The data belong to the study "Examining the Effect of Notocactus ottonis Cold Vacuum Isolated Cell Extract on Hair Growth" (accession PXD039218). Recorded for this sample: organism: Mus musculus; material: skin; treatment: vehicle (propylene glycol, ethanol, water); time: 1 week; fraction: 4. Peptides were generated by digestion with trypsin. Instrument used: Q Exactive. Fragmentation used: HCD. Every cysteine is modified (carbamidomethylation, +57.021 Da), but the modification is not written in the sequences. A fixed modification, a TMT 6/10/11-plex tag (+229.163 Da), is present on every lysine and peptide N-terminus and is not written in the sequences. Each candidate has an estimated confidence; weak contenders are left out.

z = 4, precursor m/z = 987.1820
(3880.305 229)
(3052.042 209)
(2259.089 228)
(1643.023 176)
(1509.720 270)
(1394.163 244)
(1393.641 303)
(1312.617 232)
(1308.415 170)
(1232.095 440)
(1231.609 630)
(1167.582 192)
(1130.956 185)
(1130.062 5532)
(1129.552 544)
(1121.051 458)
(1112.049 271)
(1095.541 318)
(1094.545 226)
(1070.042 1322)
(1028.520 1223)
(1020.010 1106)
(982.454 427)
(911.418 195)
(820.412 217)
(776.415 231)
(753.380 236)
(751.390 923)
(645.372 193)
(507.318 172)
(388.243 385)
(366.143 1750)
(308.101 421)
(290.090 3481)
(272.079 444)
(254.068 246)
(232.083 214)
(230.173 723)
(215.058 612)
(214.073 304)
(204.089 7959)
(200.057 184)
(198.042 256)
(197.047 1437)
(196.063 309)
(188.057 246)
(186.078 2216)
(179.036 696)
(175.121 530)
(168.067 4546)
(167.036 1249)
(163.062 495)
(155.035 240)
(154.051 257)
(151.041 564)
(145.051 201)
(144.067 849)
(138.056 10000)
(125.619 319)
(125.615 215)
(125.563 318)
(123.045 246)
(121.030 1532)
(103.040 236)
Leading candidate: GTFTDCALANMTQQIR plus an N-glycan near 1889 Da; its composition is open, taking the precursor as the M+1 isotope peak
ID confidence: 0.90
Other possibilities: n/a
Neutral mass: 3944.699 Da
Peak labels: [(175.121, "y_1"), (645.372, "y_5"), (776.415, "y_6"), (388.243, "b_2"), (751.390, "b_5"), (911.418, "b_6"), (982.454, "b_7"), (1095.541, "b_8"), (1393.641, "b_11-H2O"), (507.318, "a_3"), (138.056, "HexNAc fragment"), (144.067, "HexNAc fragment"), (168.067, "HexNAc-2H2O"), (186.078, "HexNAc-H2O"), (204.089, "HexNAc"), (290.090, "NeuGc-H2O"), (308.101, "NeuGc"), (366.143, "HexHexNAc"), (1028.520, "Y0(2+)"), (1130.062, "Y1(2+)"), (1231.609, "Y2(2+)"), (1312.617, "Y3(2+)"), (2259.089, "Y1"), (230.173, "cleaved tag")]